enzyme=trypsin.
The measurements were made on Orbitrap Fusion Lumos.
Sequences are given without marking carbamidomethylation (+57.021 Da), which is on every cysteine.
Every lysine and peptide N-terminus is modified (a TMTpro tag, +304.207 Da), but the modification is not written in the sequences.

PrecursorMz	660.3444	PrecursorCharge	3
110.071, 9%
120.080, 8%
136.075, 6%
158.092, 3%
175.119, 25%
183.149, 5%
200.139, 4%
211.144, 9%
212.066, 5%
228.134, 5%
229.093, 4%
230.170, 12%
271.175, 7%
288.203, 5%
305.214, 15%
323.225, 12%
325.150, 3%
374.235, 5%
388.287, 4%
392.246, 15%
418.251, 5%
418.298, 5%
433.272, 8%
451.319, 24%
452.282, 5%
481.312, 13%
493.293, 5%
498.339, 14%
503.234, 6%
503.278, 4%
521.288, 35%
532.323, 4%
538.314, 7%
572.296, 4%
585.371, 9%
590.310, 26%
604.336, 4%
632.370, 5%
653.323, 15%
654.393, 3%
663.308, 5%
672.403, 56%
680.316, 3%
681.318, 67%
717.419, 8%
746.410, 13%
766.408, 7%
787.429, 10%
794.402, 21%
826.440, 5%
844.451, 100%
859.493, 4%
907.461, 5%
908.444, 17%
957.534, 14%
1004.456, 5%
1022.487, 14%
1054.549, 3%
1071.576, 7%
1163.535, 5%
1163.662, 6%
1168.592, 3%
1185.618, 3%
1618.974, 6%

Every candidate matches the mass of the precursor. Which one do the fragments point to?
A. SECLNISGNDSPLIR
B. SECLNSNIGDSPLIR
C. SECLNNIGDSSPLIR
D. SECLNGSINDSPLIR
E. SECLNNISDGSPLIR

Answer: C
How many b and y ions does each candidate match? 11 for A, 11 for B, 16 for C, 11 for D and 14 for E.

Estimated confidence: 0.99
Ion assignments: 158.09 = y1-NH3+; 175.12 = y1+; 183.15 = internal PL-CO; 200.14 = internal LN-CO; 211.14 = internal PL; 228.13 = internal LN; 229.09 = internal NN; 271.18 = y2-NH3+; 288.20 = y2+; 305.21 = intact tag; 392.25 = b1+; 481.31 = y4-NH3+; 493.29 = a2+; 498.34 = y4+; 503.28 = b2-H2O+; 521.29 = b2+; 585.37 = y5+; 653.32 = a3+; 654.39 = y6-H2O+; 663.31 = b3-H2O+; 672.40 = y6+; 681.32 = b3+; 766.41 = a4+; 787.43 = y7+; 794.40 = b4+; 826.44 = y8-H2O+; 844.45 = y8+; 908.44 = b5+; 957.53 = y9+; 1022.49 = b6+; 1054.55 = y10-NH3+; 1071.58 = y10+; 1168.59 = y11-NH3+; 1185.62 = y11+